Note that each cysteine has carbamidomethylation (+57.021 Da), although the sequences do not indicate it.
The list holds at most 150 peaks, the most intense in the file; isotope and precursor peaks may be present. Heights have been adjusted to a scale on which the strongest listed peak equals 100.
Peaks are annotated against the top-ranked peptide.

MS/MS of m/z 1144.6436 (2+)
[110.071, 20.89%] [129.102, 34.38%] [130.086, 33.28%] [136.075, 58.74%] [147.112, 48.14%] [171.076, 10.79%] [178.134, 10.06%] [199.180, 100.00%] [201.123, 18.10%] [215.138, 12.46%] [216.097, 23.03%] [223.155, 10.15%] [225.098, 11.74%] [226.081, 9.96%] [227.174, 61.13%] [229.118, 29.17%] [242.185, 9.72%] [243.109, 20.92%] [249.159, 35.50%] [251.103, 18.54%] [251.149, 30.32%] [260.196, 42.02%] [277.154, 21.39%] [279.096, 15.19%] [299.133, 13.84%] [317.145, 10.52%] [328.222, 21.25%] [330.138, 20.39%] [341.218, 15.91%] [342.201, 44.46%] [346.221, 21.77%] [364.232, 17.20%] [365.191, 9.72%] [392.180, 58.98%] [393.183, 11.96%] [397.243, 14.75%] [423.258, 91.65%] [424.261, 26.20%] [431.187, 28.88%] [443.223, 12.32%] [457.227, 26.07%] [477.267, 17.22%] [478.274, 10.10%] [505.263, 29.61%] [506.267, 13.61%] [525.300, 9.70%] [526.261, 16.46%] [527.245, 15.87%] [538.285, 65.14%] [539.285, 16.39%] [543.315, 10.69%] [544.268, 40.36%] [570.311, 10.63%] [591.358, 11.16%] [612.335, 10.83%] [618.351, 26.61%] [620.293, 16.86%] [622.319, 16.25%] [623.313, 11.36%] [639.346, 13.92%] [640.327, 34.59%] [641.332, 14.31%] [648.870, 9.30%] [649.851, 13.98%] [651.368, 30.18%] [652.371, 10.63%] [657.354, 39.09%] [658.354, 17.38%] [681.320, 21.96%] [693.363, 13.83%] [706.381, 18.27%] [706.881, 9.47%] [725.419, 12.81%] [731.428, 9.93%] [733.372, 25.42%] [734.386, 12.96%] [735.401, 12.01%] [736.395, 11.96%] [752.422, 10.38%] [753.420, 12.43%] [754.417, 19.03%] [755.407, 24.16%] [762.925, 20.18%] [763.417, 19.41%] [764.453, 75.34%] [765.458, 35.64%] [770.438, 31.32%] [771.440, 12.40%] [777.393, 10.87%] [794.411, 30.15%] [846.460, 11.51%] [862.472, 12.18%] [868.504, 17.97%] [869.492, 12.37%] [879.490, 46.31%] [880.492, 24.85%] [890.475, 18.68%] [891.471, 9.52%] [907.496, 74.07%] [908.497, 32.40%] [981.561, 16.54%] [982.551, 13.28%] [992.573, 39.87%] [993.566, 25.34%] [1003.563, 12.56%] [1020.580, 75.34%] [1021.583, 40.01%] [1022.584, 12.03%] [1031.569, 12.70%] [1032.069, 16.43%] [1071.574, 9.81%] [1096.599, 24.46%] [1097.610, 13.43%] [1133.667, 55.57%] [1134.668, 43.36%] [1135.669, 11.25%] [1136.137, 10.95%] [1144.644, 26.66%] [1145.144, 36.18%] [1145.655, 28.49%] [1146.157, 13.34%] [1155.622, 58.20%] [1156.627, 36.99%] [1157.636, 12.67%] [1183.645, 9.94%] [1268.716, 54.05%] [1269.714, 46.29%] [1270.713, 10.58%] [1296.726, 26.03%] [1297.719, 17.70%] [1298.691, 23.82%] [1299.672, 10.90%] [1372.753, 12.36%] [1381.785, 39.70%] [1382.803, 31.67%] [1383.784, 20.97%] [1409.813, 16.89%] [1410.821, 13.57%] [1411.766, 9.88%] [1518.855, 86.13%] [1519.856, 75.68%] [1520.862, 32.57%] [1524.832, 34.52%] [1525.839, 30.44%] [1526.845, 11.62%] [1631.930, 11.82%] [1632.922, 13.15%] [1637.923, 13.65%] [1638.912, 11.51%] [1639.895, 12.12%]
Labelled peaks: 147.11 y1+ | 260.20 y2+ | 423.26 y3+ | 538.29 y4+ | 651.37 y5+ | 764.45 y6+ | 879.49 y7+ | 992.57 y8+ | 1155.62 y9+ | 1268.72 y10+ | 1381.79 y11+ | 1518.86 y12+ | 1631.93 y13+ | 1031.57 y17++ | 227.17 b2+ | 328.22 b3+ | 543.32 b5+ | 657.35 b6+ | 770.44 b7+ | 907.50 b8+ | 1020.58 b9+ | 1133.67 b10+ | 1296.73 b11+ | 648.87 b11++ | 1409.81 b12+ | 1524.83 b13+ | 762.93 b13++ | 1637.92 b14+ | 129.10 y1-H2O+ | 130.09 y1-NH3+ | 242.19 y2-H2O+ | 397.24 b4-H2O+ | 525.30 b5-H2O+ | 639.35 b6-H2O+ | 640.33 b6-NH3+ | 752.42 b7-H2O+ | 753.42 b7-NH3+ | 890.48 b8-NH3+ | 1003.56 b9-NH3+ | 754.42 b13-NH3++ | 199.18 a2+ | 1136.14 precursor-NH3++ | 1144.64 precursor++ | 201.12 int(LD-CO) | 215.14 int(IT) | 216.10 int(SQ) | 223.16 int(IH-CO) | 229.12 int(LD) | 243.11 int(QN) | 249.16 int(LY-CO) | 251.10 int(DY-CO) | 251.15 int(IH) | 277.15 int(LY) | 279.10 int(DY) | 299.13 int(TSQ-H2O) | 317.15 int(TSQ) | 330.14 int(SQN) | 342.20 int(LDL) | 364.23 int(IHL) | 365.19 int(NIH) | 392.18 int(YLD) | 431.19 int(TSQN) | 443.22 int(SQNI) | 457.23 int(DLLD) | 478.27 int(NIHL) | 505.26 int(LYLD) | 110.07 imm(H) | 136.08 imm(Y) | 393.18 int(YLD) iso1 | 424.26 y3+ iso1 | 506.27 int(LYLD) iso1 | 539.29 y4+ iso1 | 641.33 b6-NH3+ iso1 | 652.37 y5+ iso1 | 658.35 b6+ iso1 | 765.46 y6+ iso1 | 771.44 b7+ iso1 | 880.49 y7+ iso1 | 891.47 b8-NH3+ iso1 | 908.50 b8+ iso1 | 1021.58 b9+ iso1 | 1022.58 b9+ iso2 | 1032.07 y17++ iso1 | 1134.67 b10+ iso1 | 1135.67 b10+ iso2 | 1145.14 precursor++ iso1 | 1145.66 precursor++ iso2 | 1146.16 precursor++ iso3 | 1156.63 y9+ iso1 | 1157.64 y9+ iso2 | 1269.71 y10+ iso1 | 1270.71 y10+ iso2 | 1297.72 b11+ iso1 | 1410.82 b12+ iso1 | 1519.86 y12+ iso1 | 1520.86 y12+ iso2 | 1525.84 b13+ iso1 | 1526.85 b13+ iso2 | 1632.92 y13+ iso1
Proposed sequence: IITSQNIHLLYLDLLDYLK
Confidence: near certain, 99%
Formula: C108H174N24O30 | Precursor mass error: -4.4 ppm | Cleavages seen: 16 of 18 | Source protein: Coiled-coil domain-containing protein 183 (CCDC183, Q5T5S1) | Position in protein: 162-180 | Precursor neutral mass: 2287.273 Da

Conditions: Taxon: Homo sapiens. The proteins had been digested by trypsin. These are HCD spectra.